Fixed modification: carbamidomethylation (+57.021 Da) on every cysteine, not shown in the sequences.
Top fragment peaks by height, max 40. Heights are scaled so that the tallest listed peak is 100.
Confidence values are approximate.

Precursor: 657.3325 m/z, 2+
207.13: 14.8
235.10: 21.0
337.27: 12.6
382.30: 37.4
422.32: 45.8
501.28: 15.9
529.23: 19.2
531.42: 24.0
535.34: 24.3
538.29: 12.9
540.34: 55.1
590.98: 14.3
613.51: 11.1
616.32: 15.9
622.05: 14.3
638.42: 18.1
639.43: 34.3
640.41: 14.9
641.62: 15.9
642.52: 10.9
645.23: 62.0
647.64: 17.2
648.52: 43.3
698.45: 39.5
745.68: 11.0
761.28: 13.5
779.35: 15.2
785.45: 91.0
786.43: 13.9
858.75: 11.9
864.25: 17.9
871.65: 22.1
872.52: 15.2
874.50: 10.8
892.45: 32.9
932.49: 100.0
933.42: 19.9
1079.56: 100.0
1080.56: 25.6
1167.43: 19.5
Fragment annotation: 422.32 y3 +FQK, 535.34 y4 +I, 698.45 y5 +Y, 785.45 y6 +S, 932.49 y7 +F, 1079.56 y8 +F, 540.34 y8(2+), 622.05 y9(2+) +Y, 235.10 b2 +AY, 382.30 b3 +F, 529.23 b4 +F, 616.32 b5 +S, 779.35 b6 +Y, 892.45 b7 +I, 1167.43 b9 +FQ, 531.42 y8-H2O(2+), 761.28 b6-H2O, 874.50 b7-H2O, 207.13 a2, 501.28 a4, 648.52 precursor-H2O(2+), 786.43 y6 isotope, 933.42 y7 isotope, 1080.56 y8 isotope
Peptide: AYFFSYIFQK
Assignment confidence: very high, 99%
Alternatives: none
Modified residues: none | Chemical formula: C68H88N12O15 | Monoisotopic mass: 1312.6492 Da | Precursor error: +0.9 ppm | Bond coverage: 8 of 9 | Measured neutral mass: 1312.650 Da | Residues whose order the peaks leave open: F8-Q9

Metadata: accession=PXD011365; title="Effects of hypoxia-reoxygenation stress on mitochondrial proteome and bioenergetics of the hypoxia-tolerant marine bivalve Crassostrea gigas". Origin (species): Magallana gigas. Digestion of the proteins employed trypsin. The fragment scans are low resolution (about ±0.5 m/z).